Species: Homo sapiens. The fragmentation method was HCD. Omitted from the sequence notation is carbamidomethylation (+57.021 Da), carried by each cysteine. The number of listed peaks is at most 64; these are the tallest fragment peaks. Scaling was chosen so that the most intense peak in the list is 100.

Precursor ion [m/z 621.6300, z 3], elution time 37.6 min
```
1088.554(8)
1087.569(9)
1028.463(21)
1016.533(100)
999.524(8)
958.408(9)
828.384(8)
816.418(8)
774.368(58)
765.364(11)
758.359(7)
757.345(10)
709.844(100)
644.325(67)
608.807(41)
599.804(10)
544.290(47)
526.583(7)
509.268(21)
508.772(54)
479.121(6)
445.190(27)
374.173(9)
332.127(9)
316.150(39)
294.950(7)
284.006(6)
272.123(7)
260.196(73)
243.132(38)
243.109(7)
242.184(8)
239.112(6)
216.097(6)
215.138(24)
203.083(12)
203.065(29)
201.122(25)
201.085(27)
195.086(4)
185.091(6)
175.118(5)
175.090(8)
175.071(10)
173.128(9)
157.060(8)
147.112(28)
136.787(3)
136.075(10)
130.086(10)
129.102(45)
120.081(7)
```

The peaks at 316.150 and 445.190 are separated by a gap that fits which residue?
They sit 129.040 apart, and that matches glutamate (E) (residue mass 129.043).

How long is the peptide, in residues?
It has 17 residues.

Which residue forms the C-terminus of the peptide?
Lysine (K).

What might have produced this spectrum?
SDIEMAEAPSSVRDDLK (prob. 0.99)

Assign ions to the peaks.
147.112 -> y1 | 260.196 -> y2 | 1016.533 -> y9 | 508.772 -> y9²⁺ | 1087.569 -> y10 | 544.290 -> y10²⁺ | 608.807 -> y11²⁺ | 644.325 -> y12²⁺ | 709.844 -> y13²⁺ | 774.368 -> y14²⁺ | 203.065 -> b2 | 316.150 -> b3 | 445.190 -> b4 | 129.102 -> y1-H2O | 130.086 -> y1-NH3 | 242.184 -> y2-H2O | 599.804 -> y11-H2O²⁺ | 765.364 -> y14-H2O²⁺ | 175.071 -> a2 | 175.090 -> internal MA-CO | 185.091 -> internal PS | 201.085 -> internal AE | 203.083 -> internal MA | 215.138 -> internal IE-CO | 243.132 -> internal IE | 272.123 -> internal AEA | 332.127 -> internal EMA | 374.173 -> internal IEM

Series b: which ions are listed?
b2, b3 and b4.

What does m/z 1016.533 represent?
The m/z 1016.533 peak is y9, meaning the last 9 residues (PSSVRDDLK), charge 1+.

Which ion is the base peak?
That's y13²⁺ at m/z 709.844, in other words the last 13 residues (MAEAPSSVRDDLK), charge 2+.

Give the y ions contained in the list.
y1, y2, y9, y10, y11, y12, y13 and y14.